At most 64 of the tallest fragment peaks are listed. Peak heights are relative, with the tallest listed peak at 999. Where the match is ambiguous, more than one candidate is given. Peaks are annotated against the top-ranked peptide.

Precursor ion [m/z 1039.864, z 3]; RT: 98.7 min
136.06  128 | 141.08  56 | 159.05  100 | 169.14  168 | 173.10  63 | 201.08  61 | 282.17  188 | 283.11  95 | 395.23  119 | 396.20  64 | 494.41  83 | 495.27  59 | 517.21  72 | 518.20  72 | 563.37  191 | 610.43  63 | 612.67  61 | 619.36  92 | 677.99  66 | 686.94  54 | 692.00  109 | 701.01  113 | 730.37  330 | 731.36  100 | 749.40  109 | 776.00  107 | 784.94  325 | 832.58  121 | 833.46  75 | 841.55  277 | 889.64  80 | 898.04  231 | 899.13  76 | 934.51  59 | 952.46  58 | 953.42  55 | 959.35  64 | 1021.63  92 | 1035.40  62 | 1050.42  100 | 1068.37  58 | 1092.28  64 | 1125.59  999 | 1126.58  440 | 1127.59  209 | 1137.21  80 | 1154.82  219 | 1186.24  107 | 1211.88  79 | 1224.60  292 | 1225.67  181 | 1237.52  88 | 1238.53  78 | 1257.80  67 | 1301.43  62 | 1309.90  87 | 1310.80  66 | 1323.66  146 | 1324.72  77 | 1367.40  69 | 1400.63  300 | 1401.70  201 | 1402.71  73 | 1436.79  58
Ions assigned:
* 730.37 = y6
* 1125.59 = y10
* 563.37 = y10(2+)
* 1224.60 = y11
* 1323.66 = y12
* 1436.79 = y13
* 1237.52 = b10
* 619.36 = b10(2+)
* 1400.63 = b11
* 701.01 = b11(2+)
* 749.40 = b12(2+)
* 784.94 = b13(2+)
* 841.55 = b14(2+)
* 898.04 = b15(2+)
* 832.58 = b14-18(2+)
* 136.06 = imm. Y
* 731.36 = y6 isotope
* 1126.58 = y10 isotope
* 1225.67 = y11 isotope
* 1238.53 = b10 isotope
* 1324.72 = y12 isotope
* 1401.70 = b11 isotope
Call: INERYELCDTYPALLVVPANIPDEELK 0.90
PTMs: none
Formula: C140H221N33O45S
Calculated mass: 3116.5740 Da
Explained intensity: 57%
Neutral mass: 3116.570 Da
Residues the ladder does not order: I1-T10, P18-I21, P22-K27

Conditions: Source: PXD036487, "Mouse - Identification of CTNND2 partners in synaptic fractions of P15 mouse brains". The sample under study is from Mus musculus. Conditions of this sample: strain: Swiss; material: brain synaptic membrane fraction; time: postnatal day 15. Digestion: trypsin. Data were collected with HCD fragmentation on Orbitrap Fusion. The fragment scans are low resolution (about ±0.5 m/z).